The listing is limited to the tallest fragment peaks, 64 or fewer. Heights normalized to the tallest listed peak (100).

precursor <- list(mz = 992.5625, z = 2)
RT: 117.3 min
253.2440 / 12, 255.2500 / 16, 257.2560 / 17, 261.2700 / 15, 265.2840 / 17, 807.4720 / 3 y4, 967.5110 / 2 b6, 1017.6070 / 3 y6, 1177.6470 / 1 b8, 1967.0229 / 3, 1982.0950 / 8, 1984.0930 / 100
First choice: (tmtpro)-SNYQGLPLPC(cam)VK(tmtpro) (prob. 60%)

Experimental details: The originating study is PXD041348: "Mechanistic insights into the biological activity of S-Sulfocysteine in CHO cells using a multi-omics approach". The sample was obtained from Cricetulus griseus. Sample conditions: run type: fraction series; strain: CHO-K1 GS; material: cells; extract: tryptic peptides, high pH reversed-phase fraction; fraction: fraction 4. The digesting enzyme was trypsin. The instrument in this experiment was timsTOF Pro.